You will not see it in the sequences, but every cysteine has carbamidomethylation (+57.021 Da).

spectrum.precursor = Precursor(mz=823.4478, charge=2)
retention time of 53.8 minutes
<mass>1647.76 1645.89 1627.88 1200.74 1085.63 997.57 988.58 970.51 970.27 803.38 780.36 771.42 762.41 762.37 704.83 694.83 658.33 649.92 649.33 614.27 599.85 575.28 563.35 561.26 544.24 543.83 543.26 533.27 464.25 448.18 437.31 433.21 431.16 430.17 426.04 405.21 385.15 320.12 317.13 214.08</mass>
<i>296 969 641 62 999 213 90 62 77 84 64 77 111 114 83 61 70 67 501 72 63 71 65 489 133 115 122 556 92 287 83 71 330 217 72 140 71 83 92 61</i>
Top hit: QGFDIPLLIGGATTSR
How sure: good
Other contenders: n/a
Mods: none; Molecular formula: C73H120N20O23; Calculated monoisotopic mass: 1644.8835 Da; Mass error: -1.5 ppm; Explained intensity: 71%; Cleavages seen: 7 of 15; Protein: Methionine synthase (CCNA_02221, A0A0H3CA50); Precursor neutral mass: 1644.881 Da; Order not fixed by the main ion series: Q1-D4, G10-A12, T13-R16
Fragment ions: 320.12 (GFD internal) | 430.17 (b4-H2O) | 431.16 (b4-NH3) | 433.21 (GFDI internal) | 437.31 (IPLL internal) | 448.18 (b4) | 464.25 (y4) | 533.27 (a5) | 543.26 (b5-H2O) | 544.24 (b5-NH3) | 561.26 (b5) | 575.28 (y6-NH3) | 599.85 (y12++) | 649.33 (y7) | 658.33 (b6) | 762.41 (y8) | 771.42 (b7) | 988.58 (y10) | 997.57 (b9) | 1085.63 (y11) | 1645.89 (p)

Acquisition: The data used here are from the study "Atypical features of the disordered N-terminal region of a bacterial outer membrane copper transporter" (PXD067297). The sample was obtained from Caulobacter vibrioides NA1000. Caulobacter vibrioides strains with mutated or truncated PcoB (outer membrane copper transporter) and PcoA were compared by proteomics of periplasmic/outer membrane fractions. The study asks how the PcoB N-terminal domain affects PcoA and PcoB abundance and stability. Experimental condition: strain: NA1000; medium: PYE. The digest was prepared with trypsin. MS/MS acquired on timsTOF Pro.